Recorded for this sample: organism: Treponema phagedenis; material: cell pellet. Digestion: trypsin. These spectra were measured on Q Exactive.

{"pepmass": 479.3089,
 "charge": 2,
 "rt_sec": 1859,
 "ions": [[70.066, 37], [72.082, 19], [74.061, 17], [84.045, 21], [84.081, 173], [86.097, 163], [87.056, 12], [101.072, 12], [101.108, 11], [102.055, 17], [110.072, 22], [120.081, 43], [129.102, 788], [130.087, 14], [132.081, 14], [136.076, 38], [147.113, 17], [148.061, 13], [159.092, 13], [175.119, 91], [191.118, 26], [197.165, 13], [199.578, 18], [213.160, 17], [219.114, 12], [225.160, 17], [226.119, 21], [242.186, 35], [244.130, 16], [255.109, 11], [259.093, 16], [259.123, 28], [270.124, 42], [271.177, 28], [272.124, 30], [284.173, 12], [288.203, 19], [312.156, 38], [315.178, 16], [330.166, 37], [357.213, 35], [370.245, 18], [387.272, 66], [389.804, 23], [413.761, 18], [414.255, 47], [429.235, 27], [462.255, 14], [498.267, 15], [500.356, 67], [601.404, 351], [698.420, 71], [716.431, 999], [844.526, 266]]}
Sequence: LKDTIVLR (fairly high) / IKDTIVLR (very low)
Modifications: none
Formula: C43H80N12O12
Error: +1.4 ppm
Peak labels under the best match:
72.08	imm. V
74.06	imm. T
84.08	imm. K-NH3
86.10	imm. L/I
101.11	imm. K
175.12	y1
213.16	IV internal
225.16	b2-NH3
242.19	b2
244.13	KD internal
271.18	y2-NH3
288.20	y2
312.16	DTI-H2O internal
330.17	DTI internal
357.21	b3
370.25	y3-NH3
387.27	y3
413.76	y7-H2O++
414.26	y7-NH3++
429.24	DTIV internal
500.36	y4
601.40	y5
698.42	y6-H2O
716.43	y6
844.53	y7